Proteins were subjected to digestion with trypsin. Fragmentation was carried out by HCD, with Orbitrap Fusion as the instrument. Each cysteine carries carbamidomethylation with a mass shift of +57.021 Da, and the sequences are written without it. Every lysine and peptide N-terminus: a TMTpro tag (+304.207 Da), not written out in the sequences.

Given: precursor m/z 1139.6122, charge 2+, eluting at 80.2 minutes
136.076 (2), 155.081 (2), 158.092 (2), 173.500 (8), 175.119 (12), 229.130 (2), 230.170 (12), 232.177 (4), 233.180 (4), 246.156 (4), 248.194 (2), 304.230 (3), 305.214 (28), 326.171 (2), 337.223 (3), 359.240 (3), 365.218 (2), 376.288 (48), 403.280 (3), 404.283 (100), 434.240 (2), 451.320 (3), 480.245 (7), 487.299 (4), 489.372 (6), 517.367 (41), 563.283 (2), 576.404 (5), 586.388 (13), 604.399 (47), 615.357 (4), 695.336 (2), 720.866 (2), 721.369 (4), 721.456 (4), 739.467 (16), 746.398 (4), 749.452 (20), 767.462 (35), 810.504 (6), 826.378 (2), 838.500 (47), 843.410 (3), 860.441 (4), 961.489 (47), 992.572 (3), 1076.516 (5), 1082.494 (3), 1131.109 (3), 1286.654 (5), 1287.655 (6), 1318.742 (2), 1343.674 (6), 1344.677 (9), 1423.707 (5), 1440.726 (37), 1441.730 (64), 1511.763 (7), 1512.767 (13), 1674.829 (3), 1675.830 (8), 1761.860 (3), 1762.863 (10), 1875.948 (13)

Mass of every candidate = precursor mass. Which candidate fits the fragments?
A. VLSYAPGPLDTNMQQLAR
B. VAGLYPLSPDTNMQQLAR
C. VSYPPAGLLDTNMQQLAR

A. Tally of matched b and y ions: 22 for A, 10 for B and 10 for C.

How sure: almost certain, 99%
Interpreted peaks:
- y1, 175.119
- y2, 246.156
- y3, 359.240
- y4, 487.299
- y5, 615.357
- y6, 746.398
- y7, 860.441
- y8, 961.489
- y9, 1076.516
- y11, 1286.654
- y12, 1343.674
- y13, 1440.726
- y13 2+, 720.866
- y14, 1511.763
- y15, 1674.829
- y16, 1761.860
- b1, 404.283
- b2, 517.367
- b3, 604.399
- b4, 767.462
- b5, 838.500
- b7, 992.572
- y1-NH3, 158.092
- y2-NH3, 229.130
- y7-NH3, 843.410
- y13-NH3, 1423.707
- b3-H2O, 586.388
- b4-H2O, 749.452
- a1, 376.288
- a2, 489.372
- a3, 576.404
- a4, 739.467
- a5, 810.504
- precursor-NH3 2+, 1131.109
- int PG, 155.081
- int PLD, 326.171
- int PGPL, 365.218
- int PGPLD, 480.245
- imm. Y, 136.076
- intact tag, 305.214
- y11 isotope, 1287.655
- y12 isotope, 1344.677
- y13 isotope, 1441.730